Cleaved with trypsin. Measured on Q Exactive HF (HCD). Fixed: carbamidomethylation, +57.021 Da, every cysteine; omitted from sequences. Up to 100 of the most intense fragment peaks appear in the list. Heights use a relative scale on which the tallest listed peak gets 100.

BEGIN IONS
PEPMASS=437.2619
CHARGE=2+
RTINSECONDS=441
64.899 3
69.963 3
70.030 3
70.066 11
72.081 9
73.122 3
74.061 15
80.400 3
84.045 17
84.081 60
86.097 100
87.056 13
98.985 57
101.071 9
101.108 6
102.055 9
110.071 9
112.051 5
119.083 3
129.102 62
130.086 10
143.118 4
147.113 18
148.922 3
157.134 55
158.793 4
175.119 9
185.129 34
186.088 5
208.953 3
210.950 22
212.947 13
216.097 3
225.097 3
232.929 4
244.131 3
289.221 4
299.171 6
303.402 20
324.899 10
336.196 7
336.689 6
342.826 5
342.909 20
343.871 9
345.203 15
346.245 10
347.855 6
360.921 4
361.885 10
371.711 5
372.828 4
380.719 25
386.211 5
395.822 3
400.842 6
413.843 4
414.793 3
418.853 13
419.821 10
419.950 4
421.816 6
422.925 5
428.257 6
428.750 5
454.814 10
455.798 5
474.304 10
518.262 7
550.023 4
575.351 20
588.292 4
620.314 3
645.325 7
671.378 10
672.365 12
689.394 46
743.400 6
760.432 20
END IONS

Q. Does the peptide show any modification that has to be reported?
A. Yes. The peptide carries the following: methylation on K7.

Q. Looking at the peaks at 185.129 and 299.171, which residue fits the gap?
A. The step is 114.042; asparagine (N) has residue mass 114.043 and matches it.

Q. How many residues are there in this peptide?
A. 8 residues in total.

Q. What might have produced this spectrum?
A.
1) LANTQGK(+14.02)K (0.90)

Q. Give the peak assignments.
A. imm T (74.061); imm Q-17 (84.045); imm K-17 (84.081); imm L/I (86.097); imm N (87.056); imm Q (101.071); imm K (101.108); y1-18 (129.102); y1-17 (130.086); y1 (147.113); a2 (157.134); b2 (185.129); internal AN (186.088); internal NT (216.097); y2 (289.221); b3 (299.171); y6-18(2+) (336.196); y6-17(2+) (336.689); y6(2+) (345.203); y3 (346.245); y7-18(2+) (371.711); y7(2+) (380.719); p-18(2+) (428.257); p-17(2+) (428.750); y4 (474.304); y5 (575.351); y6-18 (671.378); y6-17 (672.365); y6 (689.394); y7-17 (743.400); y7 (760.432)

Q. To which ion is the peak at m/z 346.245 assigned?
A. What appears at m/z 346.245 is y3, namely the last 3 residues (GKK), charge 1+.

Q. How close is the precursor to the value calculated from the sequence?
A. The m/z should be 437.2613 in theory, so the error is +1.5 ppm.

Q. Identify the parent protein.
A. Cell division cycle 5-like protein (CDC5L, Q99459), residues 159 to 166.

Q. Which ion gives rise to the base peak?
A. The m/z 86.097 peak is imm L/I, meaning the immonium ion of leucine or isoleucine.